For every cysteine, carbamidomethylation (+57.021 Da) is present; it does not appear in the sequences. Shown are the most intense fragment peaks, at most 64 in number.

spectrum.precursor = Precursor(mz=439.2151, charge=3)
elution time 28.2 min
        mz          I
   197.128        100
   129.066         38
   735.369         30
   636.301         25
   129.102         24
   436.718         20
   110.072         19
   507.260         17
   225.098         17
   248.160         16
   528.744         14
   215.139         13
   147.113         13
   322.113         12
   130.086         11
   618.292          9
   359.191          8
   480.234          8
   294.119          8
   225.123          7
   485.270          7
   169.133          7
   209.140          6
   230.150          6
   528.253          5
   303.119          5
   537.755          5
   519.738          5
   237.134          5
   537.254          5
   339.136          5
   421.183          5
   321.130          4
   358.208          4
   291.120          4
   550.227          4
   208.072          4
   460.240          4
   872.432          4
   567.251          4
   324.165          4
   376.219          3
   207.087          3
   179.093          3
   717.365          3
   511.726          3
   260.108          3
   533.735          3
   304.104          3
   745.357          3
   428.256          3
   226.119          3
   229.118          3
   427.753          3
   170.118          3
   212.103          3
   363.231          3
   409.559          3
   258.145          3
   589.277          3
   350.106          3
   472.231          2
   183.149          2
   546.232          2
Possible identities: {"EINSHVEMQTK": "almost certain, 99%"}
Modified residues: none
Chemical formula: C54H90N16O20S
Monoisotopic mass: 1314.6238 Da
Explained intensity: 54%
Bond coverage: 9 of 10
Protein: Thyroxine-binding globulin (SERPINA7, P05543)
Location: 172-182
Stretches of unproven order: E1-I2
Ions assigned:
mz,ion
735.37,y6
636.30,y5
129.10,y1-H2O
436.72,y7++
110.07,Imm-H
507.26,y4
225.10,SH internal
248.16,y2
528.74,y9-NH3++
215.14,a2
147.11,y1
130.09,y1-NH3
618.29,y5-H2O
359.19,y3-NH3
480.23,y8++
225.12,b2-H2O
209.14,HV-CO internal
230.15,y2-H2O
528.25,y9-H2O++
537.76,y9++ 13C
237.13,HV internal
537.25,y9++
358.21,y3-H2O
872.43,y7
324.17,SHV internal
376.22,y3
207.09,SH-H2O internal
717.37,y6-H2O
260.11,MQ internal
229.12,VE internal

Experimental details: The sample was taken from Homo sapiens. Fragmentation used: HCD.